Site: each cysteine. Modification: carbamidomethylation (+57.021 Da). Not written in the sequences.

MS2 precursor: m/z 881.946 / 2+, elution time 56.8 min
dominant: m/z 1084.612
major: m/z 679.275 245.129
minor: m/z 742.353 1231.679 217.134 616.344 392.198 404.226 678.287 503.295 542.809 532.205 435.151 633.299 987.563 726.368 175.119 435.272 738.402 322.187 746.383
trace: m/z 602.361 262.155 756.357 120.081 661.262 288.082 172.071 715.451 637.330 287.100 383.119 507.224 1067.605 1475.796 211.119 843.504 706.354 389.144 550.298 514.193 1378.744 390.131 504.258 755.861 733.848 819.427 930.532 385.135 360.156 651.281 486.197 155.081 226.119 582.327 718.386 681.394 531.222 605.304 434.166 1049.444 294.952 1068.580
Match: N[Deamidated]GDPFFPGSQLVVTQR, probability 99%
Elemental formula: C79H119N21O25
Share of listed intensity explained: 72%
Bonds covered: 12 of 15
Species: Homo sapiens
Order not shown by the fragments: N1-D3, T14-Q15
Peak identities: y10 at 1084.612, b6 at 679.275, int. PF at 245.129, y11 at 1231.679, int. PF-CO at 217.134, y11++ at 616.344, int. PFF at 392.198, y3 at 404.226, y4 at 503.295, y10++ at 542.809, b5 at 532.205, int. PFFPGS at 633.299, y9 at 987.563, y1 at 175.119, y13++ at 738.402, y5 at 602.361, imm. F at 120.081, b6-H2O at 661.262, b3 at 288.082, y6 at 715.451, int. DPFF at 507.224, y13 at 1475.796, y7 at 843.504, b5-H2O at 514.193, y12 at 1378.744, y8 at 930.532, b4 at 385.135, int. DPF at 360.156, a6 at 651.281, int. PG at 155.081, int. PGSQLV at 582.327

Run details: The sample was prepared from Homo sapiens. Digestion enzyme: trypsin. Dissociation method: HCD.